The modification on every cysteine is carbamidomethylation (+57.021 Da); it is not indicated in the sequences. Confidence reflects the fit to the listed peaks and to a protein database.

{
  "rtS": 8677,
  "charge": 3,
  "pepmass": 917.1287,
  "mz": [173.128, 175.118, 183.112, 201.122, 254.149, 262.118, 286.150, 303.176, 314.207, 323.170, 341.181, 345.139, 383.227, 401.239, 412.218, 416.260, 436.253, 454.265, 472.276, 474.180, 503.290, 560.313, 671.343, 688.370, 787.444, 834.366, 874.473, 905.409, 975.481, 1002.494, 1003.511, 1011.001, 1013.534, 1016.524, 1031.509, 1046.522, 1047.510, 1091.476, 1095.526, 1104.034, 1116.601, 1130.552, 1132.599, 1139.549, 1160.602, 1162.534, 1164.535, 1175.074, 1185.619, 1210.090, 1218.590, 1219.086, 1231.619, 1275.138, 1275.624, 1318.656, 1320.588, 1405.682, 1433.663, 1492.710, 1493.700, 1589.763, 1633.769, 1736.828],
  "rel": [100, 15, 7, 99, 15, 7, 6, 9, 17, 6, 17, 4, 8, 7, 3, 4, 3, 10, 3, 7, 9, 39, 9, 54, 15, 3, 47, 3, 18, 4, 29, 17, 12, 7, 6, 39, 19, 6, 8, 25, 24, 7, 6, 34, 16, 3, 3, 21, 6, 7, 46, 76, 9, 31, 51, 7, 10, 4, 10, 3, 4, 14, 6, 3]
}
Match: TVVTAADAAGRFPSSSDLESVQGSIQR (confidence 99%)
PTMs: none; Error: -1.3 ppm; Cleavages seen: 23 of 26; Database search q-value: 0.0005; Cleavage: one end was not made by the enzyme; Order not fixed by the main ion series: T1-V2, V3-T4, G10-R11
Peak identities: 173.128 (a2); 201.122 (b2); 688.370 (y6); 874.473 (y8); 560.313 (y5); 1046.522 (y20++); 1139.549 (y22++); 1275.138 (y25++); 1003.511 (y9); 1104.034 (y21++); 1116.601 (y10); 1175.074 (y23++); 975.481 (y18++); 1011.001 (y19++); 1160.602 (b12); 787.444 (y7); 175.118 (y1); 1589.763 (y15); 1013.534 (b11); 454.265 (b5-H2O); 303.176 (y2); 1231.619 (y11); 503.290 (y4); 671.343 (y6-NH3); 383.227 (b4-H2O); 1095.526 (b22++); 183.112 (b2-H2O); 401.239 (b4); 474.180 (int(PSSSD)); 1318.656 (y12); 1130.552 (y22-H2O++); 1031.509 (b21++); 1132.599 (a12); 1633.769 (b17); 286.150 (y2-NH3); 1405.682 (y13); 1493.700 (y14 M+1); 1002.494 (y19-NH3++); 416.260 (y3); 1492.710 (y14); 472.276 (b5); 1736.828 (y16)

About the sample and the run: Recorded for this sample: organism: Trichodesmium; material: colonies of mixed morphology; setting: open ocean surface, subtropical Atlantic; extract: SDS protein extract, tryptic digest. The enzyme used for digestion was trypsin. The measurements were made on Q Exactive HF.